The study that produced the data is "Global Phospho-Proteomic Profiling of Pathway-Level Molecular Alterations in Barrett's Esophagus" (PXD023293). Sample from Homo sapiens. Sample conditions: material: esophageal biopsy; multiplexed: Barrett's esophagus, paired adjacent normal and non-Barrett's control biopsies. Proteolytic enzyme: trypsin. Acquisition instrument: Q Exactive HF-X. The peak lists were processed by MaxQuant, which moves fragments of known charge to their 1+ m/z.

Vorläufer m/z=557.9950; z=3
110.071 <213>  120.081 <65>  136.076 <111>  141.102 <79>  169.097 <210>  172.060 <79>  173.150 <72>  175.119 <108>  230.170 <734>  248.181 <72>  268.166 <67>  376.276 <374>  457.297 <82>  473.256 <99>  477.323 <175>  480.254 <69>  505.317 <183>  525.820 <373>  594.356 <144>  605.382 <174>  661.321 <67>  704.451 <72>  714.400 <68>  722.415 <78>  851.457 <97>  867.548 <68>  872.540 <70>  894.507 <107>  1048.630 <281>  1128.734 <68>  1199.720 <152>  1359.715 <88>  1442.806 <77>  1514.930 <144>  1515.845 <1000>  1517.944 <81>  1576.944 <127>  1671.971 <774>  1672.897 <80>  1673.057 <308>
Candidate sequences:
#1 (tmt)-QDTSFMK(tmt)K(tmt)	probable, 90%
Molecular formula: C66[13C]12H129N14[15N]3O20S; Precursor error: -0.1 ppm; Protein: Protein EFR3 homolog A (EFR3A, Q14156); Residues: 518-525; Stretches of unproven order: Q1-D2, T3-K7
Fragment ions:
120.08 Imm-F
230.17 whole tag
376.28 y1
473.26 b2
1199.72 y6
1671.97 p